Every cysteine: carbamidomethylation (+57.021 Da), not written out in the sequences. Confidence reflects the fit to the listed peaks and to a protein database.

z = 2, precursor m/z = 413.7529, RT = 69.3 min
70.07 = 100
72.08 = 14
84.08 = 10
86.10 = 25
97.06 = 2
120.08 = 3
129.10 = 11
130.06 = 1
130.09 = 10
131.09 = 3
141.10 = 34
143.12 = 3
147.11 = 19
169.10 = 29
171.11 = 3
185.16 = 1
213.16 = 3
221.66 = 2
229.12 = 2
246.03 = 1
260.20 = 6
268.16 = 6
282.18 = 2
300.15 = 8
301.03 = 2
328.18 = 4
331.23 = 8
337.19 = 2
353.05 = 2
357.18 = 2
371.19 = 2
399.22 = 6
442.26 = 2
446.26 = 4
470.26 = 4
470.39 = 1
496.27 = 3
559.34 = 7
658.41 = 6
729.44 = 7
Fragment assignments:
m/z 147.11: y(1)+
m/z 260.20: y(2)+
m/z 331.23: y(3)+
m/z 446.26: y(4)+
m/z 559.34: y(5)+
m/z 658.41: y(6)+
m/z 729.44: y(7)+
m/z 169.10: b(2)+
m/z 268.16: b(3)+
m/z 496.27: b(5)+
m/z 129.10: y(1)-H2O+
m/z 130.09: y(1)-NH3+
m/z 141.10: a(2)+
m/z 143.12: int(AV-CO)
m/z 171.11: int(AV)
m/z 185.16: int(VL-CO)
m/z 213.16: int(VL)
m/z 229.12: int(LD)
m/z 300.15: int(LDA)
m/z 328.18: int(VLD)
m/z 399.22: int(AVLD)
m/z 70.07: imm P
m/z 72.08: imm V
m/z 84.08: imm K-NH3
m/z 86.10: imm L/I
Top hit: PAVLDALK (very high, 99%)
Formula: C38H67N9O11; Calculated monoisotopic mass: 825.4960 Da; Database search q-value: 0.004; From protein: HEAT repeat domain-containing protein (NITMOv2_4500, A0A0K2GJ22); Location: 292-299; Observed mass: 825.491 Da

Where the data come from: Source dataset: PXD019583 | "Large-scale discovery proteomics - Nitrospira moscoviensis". Source organism: Nitrospira moscoviensis. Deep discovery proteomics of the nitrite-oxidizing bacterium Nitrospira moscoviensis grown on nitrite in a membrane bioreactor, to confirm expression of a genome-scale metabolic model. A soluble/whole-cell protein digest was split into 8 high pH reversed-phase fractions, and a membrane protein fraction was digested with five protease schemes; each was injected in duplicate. Conditions of this sample: run type: fraction series; strain: M-1; genome: NZ_CP011801.1; material: cells; medium: NOB mineral salts medium with nitrite; setting: membrane bioreactor, steady state; extract: soluble protein fraction, high pH reversed-phase fractionated; fraction: high pH fraction 6. For digestion, trypsin was used. Instrument used: Q Exactive.